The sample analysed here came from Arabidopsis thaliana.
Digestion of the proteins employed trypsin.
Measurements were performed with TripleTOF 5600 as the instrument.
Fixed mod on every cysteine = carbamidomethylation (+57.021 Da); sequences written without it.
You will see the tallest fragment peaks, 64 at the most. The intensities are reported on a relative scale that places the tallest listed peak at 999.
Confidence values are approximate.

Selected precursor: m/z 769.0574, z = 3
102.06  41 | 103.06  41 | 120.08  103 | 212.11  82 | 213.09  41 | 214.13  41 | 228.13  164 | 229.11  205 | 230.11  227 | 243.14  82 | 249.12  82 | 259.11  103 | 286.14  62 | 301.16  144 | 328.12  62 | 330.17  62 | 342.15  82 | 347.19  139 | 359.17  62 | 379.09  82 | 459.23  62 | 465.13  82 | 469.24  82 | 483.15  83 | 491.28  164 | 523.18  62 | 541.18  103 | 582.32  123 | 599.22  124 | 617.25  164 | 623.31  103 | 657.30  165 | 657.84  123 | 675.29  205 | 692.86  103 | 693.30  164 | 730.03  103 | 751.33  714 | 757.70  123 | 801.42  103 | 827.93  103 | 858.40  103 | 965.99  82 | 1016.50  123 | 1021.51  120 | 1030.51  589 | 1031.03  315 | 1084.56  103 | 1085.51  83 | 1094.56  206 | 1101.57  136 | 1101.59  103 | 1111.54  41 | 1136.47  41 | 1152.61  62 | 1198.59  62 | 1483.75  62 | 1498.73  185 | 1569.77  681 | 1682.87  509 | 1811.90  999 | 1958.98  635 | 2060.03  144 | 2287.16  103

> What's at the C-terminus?
V = valine.

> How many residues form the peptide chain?
21 amino acid residues.

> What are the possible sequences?
SGRPAIFTRDPDANALEFTQV, 99%

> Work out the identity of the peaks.
m/z 102.06: Imm-E
m/z 120.08: Imm-F
m/z 212.11: int. TQ-H2O
m/z 213.09: int. DP
m/z 214.13: int. GR
m/z 228.13: y2-H2O
m/z 229.11: y2-NH3
m/z 230.11: int. TQ
m/z 243.14: int. LE
m/z 249.12: int. FT
m/z 301.16: b3
m/z 328.12: int. DPD
m/z 330.17: y3-NH3
m/z 347.19: y3
m/z 469.24: b5
m/z 582.32: b6
m/z 623.31: y5
m/z 692.86: b13^2+
m/z 1021.51: b19-H2O^2+
m/z 1030.51: b19^2+
m/z 1084.56: b10-NH3
m/z 1085.51: b20-H2O^2+
m/z 1094.56: b20^2+
m/z 1101.57: b10
m/z 1198.59: b11
m/z 1498.73: b14
m/z 1569.77: b15
m/z 1682.87: b16
m/z 1811.90: b17
m/z 1958.98: b18
m/z 2060.03: b19

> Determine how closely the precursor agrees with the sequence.
The mass error is +0.2 ppm, as the calculated m/z is 769.0572.

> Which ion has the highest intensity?
m/z 1811.90: b17, the first 17 residues (SGRPAIFTRDPDANALE), charge 1+.

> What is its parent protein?
At5g57040 (GLXI-LIKE, Q9LTR8), residues 177 to 197.